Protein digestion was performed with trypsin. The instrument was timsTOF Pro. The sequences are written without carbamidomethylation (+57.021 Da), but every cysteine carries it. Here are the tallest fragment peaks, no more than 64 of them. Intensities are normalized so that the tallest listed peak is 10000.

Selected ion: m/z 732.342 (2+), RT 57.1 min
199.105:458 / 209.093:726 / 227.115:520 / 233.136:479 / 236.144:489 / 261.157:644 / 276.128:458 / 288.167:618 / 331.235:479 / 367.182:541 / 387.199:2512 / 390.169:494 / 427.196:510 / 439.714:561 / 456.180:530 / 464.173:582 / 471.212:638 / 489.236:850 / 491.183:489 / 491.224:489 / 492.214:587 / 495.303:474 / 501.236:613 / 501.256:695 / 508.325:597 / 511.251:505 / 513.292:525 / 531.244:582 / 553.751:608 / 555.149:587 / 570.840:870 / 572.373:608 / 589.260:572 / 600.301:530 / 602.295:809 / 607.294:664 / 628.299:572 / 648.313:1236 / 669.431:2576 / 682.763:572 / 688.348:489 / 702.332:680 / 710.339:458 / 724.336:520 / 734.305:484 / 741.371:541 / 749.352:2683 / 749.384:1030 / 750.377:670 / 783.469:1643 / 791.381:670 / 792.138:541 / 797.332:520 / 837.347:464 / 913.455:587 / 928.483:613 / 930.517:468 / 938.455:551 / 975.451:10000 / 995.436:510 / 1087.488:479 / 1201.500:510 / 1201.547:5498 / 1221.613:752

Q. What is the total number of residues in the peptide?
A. Length: 12 residues.

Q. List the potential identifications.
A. VYPEPETFNPDR
Match probability: 99%

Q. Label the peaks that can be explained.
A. 387.199 = y3, 390.169 = internal-YPE, 489.236 = b4, 501.236 = y4, 589.260 = internal-PETFN, 648.313 = y5, 749.352 = y6, 975.451 = y8, 1087.488 = y9-17, 1201.547 = y10

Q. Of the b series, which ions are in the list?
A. b4.

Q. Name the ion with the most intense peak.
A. The ion observed at m/z 975.451 is y8. It represents the last 8 residues (PETFNPDR), charge 1+.

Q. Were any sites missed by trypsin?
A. None were missed.